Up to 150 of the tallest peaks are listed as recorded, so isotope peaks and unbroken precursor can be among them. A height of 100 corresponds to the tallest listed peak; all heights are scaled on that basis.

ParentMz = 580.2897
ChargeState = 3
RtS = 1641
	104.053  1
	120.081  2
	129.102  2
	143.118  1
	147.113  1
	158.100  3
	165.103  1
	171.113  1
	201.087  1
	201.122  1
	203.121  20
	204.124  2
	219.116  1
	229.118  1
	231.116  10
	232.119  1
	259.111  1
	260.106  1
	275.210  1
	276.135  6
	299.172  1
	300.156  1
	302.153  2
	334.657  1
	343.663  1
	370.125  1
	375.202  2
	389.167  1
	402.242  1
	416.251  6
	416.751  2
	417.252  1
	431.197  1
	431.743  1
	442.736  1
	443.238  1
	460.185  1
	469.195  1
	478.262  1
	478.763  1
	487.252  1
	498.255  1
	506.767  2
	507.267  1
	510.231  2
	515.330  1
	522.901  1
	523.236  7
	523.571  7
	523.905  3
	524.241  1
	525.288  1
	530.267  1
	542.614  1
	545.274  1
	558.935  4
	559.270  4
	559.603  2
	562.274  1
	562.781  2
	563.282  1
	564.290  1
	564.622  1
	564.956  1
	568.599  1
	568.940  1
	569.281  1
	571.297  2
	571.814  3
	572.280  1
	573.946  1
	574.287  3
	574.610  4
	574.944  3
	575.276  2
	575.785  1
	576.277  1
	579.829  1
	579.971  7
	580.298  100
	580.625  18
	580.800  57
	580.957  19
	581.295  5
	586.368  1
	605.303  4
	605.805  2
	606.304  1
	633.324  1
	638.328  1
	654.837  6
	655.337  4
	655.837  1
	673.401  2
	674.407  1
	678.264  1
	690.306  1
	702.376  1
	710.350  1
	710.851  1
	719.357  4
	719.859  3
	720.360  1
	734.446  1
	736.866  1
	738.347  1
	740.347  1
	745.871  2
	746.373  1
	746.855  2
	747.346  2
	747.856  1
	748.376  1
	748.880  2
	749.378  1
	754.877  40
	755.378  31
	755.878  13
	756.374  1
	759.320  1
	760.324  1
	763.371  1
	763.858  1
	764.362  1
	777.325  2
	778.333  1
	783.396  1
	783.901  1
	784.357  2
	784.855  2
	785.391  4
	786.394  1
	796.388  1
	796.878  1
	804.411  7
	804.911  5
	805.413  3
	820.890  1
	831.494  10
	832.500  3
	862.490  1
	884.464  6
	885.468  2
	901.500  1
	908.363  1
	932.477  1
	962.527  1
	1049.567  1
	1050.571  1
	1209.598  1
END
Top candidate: MVAEVC(cam)SMPTASTVKK - 0.99
Molecular formula: C72H127N19O24S3; Theoretical neutral mass: 1737.8463 Da; Mass error: +0.5 ppm; Cleavages seen: 11 of 15
Interpreted peaks:
104.053,imm. M
129.102,y1-H2O
143.118,int. VA-CO
147.113,y1
171.113,int. VA
201.087,int. AE
201.122,int. TV
203.121,a2
204.124,a2 13C
229.118,int. EV
231.116,b2
232.119,b2 13C
260.106,int. VC(cam)
275.210,y2
300.156,int. VAE
302.153,b3
416.251,y8^2
416.751,y8^2 13C
417.252,y8^2 13C2
431.197,b4
460.185,int. AEVC(cam)
525.288,y10^2
530.267,b5
574.287,parent-H2O^3
574.610,parent-NH3^3
574.944,parent-NH3^3 13C
575.276,parent-NH3^3 13C2
605.303,y11^2
605.805,y11^2 13C
606.304,y11^2 13C2
654.837,y12^2
655.337,y12^2 13C
655.837,y12^2 13C2
710.350,y13-H2O^2
710.851,y13-H2O^2 13C
719.357,y13^2
719.859,y13^2 13C
720.360,y13^2 13C2
734.446,y7
745.871,y14-H2O^2
746.373,y14-H2O^2 13C
754.877,y14^2
755.378,y14^2 13C
755.878,y14^2 13C2
756.374,y14^2 13C3
759.320,b7-H2O
760.324,b7-H2O 13C
777.325,b7
778.333,b7 13C
796.878,b15^2
804.411,y15^2
804.911,y15^2 13C
805.413,y15^2 13C2
831.494,y8
832.500,y8 13C
908.363,b8
962.527,y9
1049.567,y10
1050.571,y10 13C
1209.598,y11

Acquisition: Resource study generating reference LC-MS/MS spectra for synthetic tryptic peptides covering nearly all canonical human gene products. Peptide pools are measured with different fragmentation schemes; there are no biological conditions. Sample details: run type: standard. The method of fragmentation was HCD. Origin: chemical peptide synthesis.